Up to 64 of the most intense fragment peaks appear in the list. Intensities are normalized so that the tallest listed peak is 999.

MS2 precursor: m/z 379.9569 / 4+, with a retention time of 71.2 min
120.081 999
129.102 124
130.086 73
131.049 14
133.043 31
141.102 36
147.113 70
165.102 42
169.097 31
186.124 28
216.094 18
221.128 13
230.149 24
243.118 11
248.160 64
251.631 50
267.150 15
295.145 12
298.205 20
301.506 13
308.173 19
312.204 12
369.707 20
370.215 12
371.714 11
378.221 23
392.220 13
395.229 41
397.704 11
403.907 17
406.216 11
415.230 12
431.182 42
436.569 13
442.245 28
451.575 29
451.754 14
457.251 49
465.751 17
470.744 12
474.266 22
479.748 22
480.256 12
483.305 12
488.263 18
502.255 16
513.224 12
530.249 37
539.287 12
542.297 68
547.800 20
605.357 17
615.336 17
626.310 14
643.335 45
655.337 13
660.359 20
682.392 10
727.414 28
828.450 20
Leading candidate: FC[Carbamidomethyl]NRVLK[Carbamidomethyl]FFTK (confidence 75%); alternatively [Carbamidomethyl]-FC[Carbamidomethyl]NRVLKFFTK (confidence 15%)
The doubt is over which residue is modified.
Measured neutral mass: 1515.798 Da
What each peak is, taking the likeliest candidate: 120.081 immonium F, 129.102 y1-H2O, 130.086 y1-NH3, 147.113 y1, 542.297 y4, 248.160 y2, 457.251 y10+++, 431.182 int. C[Carbamidomethyl]NR, 395.229 y3, 530.249 int. C[Carbamidomethyl]NRV, 133.043 immonium C(cam), 727.414 y5, 230.149 y2-H2O, 479.748 b7-NH3++, 488.263 b7++, 403.907 y9+++, 605.357 y9++, 267.150 int. FF-CO, 483.305 int. NRVL, 295.145 int. FF

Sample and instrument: Enzyme used for proteolysis: trypsin. Spectra were acquired by HCD fragmentation; the instrument was Orbitrap Exploris 480.